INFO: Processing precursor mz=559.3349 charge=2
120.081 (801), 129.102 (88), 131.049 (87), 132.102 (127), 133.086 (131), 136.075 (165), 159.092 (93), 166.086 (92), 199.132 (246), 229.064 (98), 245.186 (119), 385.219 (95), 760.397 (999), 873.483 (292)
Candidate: RLDFLDILL
Confidence: confident
Alternatives: n/a
Modifications: none
Molecular formula: C53H88N12O14
Monoisotopic mass: 1116.6543 Da
Precursor mass error: +0.9 ppm
Share of listed intensity explained: 71%
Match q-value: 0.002
Measured neutral mass: 1116.655 Da
Termini: one end was not made by the enzyme
Peaks accounted for: 120.081 (imm. F), 132.102 (y1), 245.186 (y2), 385.219 (b3), 760.397 (b6), 873.483 (b7)

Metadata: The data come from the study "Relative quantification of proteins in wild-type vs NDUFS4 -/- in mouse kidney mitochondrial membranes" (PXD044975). The sample was obtained from Mus musculus. The study examines how loss of complex I subunit NDUFS4, in a mouse model of Leigh syndrome, affects complex I structure, assembly and function. This dataset gives label-free relative quantification of proteins in kidney mitochondrial membranes from wild-type and ndufs4 knockout littermates, with repeated injections of one sample per genotype. Conditions of this sample: material: kidney mitochondrial membranes; genotype: Ndufs4 knockout (-/-); health: Leigh syndrome model; time: age 4-5 weeks. Proteins were subjected to digestion with trypsin. Peptides were fragmented with HCD and the spectra were recorded on Q Exactive HF.